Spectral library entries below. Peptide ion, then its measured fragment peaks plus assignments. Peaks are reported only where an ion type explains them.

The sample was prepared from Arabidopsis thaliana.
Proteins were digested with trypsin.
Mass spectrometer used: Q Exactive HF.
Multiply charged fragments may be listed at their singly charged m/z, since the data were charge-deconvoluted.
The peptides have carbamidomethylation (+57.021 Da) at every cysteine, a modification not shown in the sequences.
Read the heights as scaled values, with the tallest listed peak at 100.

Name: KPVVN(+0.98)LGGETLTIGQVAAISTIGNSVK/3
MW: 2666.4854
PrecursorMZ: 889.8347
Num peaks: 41
186.087 8 int(GQ)
187.144 5 int(TL-CO)
215.139 7 int(TL)
228.134 5 int(QV)
285.156 5 int(GQV)
299.172 9 int(IGQ)
333.214 6 y3
424.296 4 b4
447.255 8 y4
504.276 24 y5
539.321 4 b5
617.361 13 y6
653.872 5 b13-NH3++
662.389 4 b13++
718.410 24 y7
795.451 4 b16-H2O++
805.442 72 y8
839.968 6 b17++
895.483 9 b9
918.526 43 y9
978.522 7 b10-H2O
989.563 56 y10
996.534 11 b10
1042.582 6 y11-H2O
1060.600 100 y11
1091.604 4 b11-H2O
1109.622 24 b11
1159.667 23 y12
1192.657 48 b12-H2O
1210.669 44 b12
1269.715 6 y13-H2O
1287.726 5 y13
1323.750 11 b13
1344.748 27 y14
1362.757 6 b14-H2O
1380.770 12 b14
1490.806 10 b15-H2O
1508.835 31 b15
1607.905 24 b16
1731.958 5 b18-H2O
1749.958 6 b18
Reliability: 95%